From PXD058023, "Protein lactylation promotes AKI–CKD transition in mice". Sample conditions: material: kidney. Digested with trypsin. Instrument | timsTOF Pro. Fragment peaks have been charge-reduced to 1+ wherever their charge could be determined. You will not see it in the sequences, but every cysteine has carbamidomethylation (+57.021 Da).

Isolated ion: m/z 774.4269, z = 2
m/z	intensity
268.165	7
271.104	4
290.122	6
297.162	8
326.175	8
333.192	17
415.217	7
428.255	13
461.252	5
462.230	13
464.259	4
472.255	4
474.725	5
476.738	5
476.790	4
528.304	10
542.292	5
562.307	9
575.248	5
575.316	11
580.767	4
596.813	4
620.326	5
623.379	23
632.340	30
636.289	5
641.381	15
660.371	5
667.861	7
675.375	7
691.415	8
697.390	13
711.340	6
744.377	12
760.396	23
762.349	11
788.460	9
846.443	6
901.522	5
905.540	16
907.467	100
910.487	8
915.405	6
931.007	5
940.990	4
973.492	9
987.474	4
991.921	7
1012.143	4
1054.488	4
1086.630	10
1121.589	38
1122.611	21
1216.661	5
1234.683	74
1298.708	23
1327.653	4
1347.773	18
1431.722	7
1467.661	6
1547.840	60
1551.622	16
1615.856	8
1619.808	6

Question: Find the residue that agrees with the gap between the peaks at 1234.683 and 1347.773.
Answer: It works out to 113.090, which fits leucine or isoleucine (L/I) (residue mass 113.084).

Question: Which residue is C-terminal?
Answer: K, that is, lysine.

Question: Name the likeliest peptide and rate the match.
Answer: EAILK[hydroxyisobutyryl]FQGLEWK
Reliability: 0.90

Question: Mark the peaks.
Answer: y7 at 907.47; y9 at 1234.68; prec at 1547.84; y8 at 1121.59; y5 at 632.34; b5-H2O at 623.38; y6 at 760.40; y10 at 1347.77; y2 at 333.19; b5 at 641.38; y3 at 462.23; y4 at 575.32; b9 at 1086.63; b6 at 788.46; y9-H2O at 1216.66

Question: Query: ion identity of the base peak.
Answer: Ion: y7. m/z: 907.467. Corresponds to the last 7 residues (FQGLEWK), charge 1+.

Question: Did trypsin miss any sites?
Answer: Missed cleavages: none.

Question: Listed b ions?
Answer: b5, b6 and b9.

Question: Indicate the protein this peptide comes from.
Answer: ATP-binding cassette sub-family B member 6 (Abcb6, Q9DC29), residues 478 to 489.